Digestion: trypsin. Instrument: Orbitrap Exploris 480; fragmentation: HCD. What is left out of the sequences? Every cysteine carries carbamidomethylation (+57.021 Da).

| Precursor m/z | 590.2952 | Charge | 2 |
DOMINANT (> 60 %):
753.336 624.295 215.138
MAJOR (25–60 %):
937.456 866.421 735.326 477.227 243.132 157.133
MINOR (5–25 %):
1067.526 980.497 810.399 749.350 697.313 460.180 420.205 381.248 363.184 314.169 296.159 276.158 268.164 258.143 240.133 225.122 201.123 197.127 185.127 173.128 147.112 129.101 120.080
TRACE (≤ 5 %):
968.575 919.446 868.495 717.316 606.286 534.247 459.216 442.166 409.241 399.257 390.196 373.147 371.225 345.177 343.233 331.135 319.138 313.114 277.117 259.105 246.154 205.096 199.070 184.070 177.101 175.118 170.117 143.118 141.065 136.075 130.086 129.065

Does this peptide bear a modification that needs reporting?
No, none.

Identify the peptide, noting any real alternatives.
ELAIEFGGSEK
Confidence: 0.99

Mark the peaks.
120.080 immonium F, 129.101 y1-H2O, 130.086 y1-NH3, 147.112 y1, 157.133 int LA-CO, 177.101 int FG-CO, 185.127 int LA, 205.096 int FG, 215.138 a2, 225.122 b2-H2O, 243.132 b2, 258.143 y2-H2O, 259.105 int EF-H2O, 277.117 int EF, 296.159 b3-H2O, 314.169 b3, 345.177 y3-H2O, 363.184 y3, 409.241 b4-H2O, 420.205 y4, 459.216 y5-H2O, 477.227 y5, 606.286 y6-H2O, 624.295 y6, 735.326 y7-H2O, 753.336 y7, 866.421 y8, 919.446 y9-H2O, 937.456 y9
Apparently also in the isolation window: ISGLIYEETR, 2+, precursor 590.81. Ions: 175.118 y1, 201.123 b2, 371.225 b4, 534.247 y4, 697.313 y5, 810.399 y6, 980.497 y8, 1067.526 y9